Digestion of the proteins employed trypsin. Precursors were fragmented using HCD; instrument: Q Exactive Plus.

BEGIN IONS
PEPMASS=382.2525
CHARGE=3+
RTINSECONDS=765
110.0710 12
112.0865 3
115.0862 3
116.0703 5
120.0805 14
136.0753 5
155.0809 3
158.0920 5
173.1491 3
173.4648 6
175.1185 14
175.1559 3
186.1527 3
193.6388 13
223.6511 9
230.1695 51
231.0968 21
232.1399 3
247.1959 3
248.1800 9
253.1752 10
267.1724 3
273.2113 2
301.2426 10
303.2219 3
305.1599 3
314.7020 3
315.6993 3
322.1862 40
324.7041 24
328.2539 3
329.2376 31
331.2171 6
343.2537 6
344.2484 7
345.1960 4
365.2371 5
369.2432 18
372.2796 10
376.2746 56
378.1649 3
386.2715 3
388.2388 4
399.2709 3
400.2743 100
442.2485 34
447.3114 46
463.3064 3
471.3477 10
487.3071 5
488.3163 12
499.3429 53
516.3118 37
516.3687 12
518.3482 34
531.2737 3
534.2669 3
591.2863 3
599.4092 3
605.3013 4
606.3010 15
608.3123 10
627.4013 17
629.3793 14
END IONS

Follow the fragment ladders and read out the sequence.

The 3+ precursor ion, m/z 382.2525, has neutral mass 1143.736 Da.

y fragments, read from the C-terminus, starting with one water and one proton (19.018):
y1 376.2746: +357.2568 = K(+229.16)
y2 447.3114: +71.0368 = A
y3 518.3482: +71.0368 = A
Delta mass, final y ion to intact peptide (MH+): 626.39 = unidentified residues

In the b series, reading runs from the N-terminus and begins at a proton (1.007):
b1 329.2376: +328.2303 = V with the terminal +229.16
b2 400.2743: +71.0367 = A
b3 499.3429: +99.0686 = V
b4 627.4013: +128.0584 = Q
MH+ minus water minus the last b ion: 499.33 = unidentified residues

Peptide: (tmt)-VAVQAAK(tmt) | calculated mass: 1143.738 Da.

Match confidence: high
Assigned peaks: 376.27 = y1, 447.31 = y2, 518.35 = y3, 329.24 = b1, 400.27 = b2, 499.34 = b3, 627.40 = b4, 629.38 = y4-NH3, 301.24 = a1, 372.28 = a2, 471.35 = a3, 599.41 = a4, 230.17 = intact tag